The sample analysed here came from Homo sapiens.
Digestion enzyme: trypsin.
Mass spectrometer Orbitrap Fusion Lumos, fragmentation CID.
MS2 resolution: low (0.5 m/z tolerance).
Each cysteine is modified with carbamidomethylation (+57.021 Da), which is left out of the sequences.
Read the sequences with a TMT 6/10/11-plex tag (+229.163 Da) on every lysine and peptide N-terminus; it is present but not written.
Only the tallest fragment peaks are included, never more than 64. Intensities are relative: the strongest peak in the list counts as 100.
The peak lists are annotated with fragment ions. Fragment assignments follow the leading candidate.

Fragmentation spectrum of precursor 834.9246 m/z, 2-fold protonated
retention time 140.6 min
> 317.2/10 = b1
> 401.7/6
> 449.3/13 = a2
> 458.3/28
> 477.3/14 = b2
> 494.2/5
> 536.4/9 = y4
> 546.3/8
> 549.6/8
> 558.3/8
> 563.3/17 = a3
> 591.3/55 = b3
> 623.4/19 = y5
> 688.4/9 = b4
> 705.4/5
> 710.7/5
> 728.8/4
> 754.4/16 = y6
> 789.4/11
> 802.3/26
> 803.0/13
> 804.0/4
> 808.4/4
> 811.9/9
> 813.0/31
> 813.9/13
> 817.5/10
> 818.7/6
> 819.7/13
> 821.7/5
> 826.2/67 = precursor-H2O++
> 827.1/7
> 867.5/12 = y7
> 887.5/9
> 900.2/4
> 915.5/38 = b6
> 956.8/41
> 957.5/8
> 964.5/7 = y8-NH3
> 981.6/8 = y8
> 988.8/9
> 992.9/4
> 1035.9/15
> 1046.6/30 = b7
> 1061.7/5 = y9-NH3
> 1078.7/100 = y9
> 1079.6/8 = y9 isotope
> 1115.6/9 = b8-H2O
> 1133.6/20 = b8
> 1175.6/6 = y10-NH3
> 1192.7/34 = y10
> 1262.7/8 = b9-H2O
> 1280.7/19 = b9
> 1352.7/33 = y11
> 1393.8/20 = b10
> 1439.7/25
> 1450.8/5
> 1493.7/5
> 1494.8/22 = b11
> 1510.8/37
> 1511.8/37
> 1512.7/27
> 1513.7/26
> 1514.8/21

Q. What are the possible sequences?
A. SCNPNLMSFITR
Confidence: 0.99

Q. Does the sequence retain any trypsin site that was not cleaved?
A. None were missed.

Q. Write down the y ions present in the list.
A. y4, y5, y6, y7, y8, y9, y10 and y11.

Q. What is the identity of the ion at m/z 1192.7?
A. You are looking at y10 at m/z 1192.7, which corresponds to the last 10 residues (NPNLMSFITR), charge 1+.